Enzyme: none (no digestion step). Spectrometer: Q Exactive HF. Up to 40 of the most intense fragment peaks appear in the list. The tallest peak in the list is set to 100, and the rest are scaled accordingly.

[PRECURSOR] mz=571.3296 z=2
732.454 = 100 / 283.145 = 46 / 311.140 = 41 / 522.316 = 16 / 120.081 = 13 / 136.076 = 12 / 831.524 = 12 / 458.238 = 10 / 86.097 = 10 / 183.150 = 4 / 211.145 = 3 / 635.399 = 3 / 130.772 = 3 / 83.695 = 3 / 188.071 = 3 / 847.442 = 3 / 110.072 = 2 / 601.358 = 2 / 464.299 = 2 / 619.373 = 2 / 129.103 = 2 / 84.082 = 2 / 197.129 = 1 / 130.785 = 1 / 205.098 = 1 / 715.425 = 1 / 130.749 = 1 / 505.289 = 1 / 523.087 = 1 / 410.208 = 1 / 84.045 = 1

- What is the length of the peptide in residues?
  Residue count: 9.

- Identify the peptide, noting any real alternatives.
  FYVPLPRHL (confident, 99%)

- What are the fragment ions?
  immonium L/I (86.10), immonium H (110.07), immonium F (120.08), immonium Y (136.08), internal PL-CO (183.15), internal VP (197.13), internal PL (211.15), a2 (283.15), b2 (311.14), b3 (410.21), internal PLPR (464.30), y4-NH3 (505.29), y4 (522.32), internal PLPRH (601.36), y5 (635.40), y6-NH3 (715.43), y6 (732.45), y7 (831.52)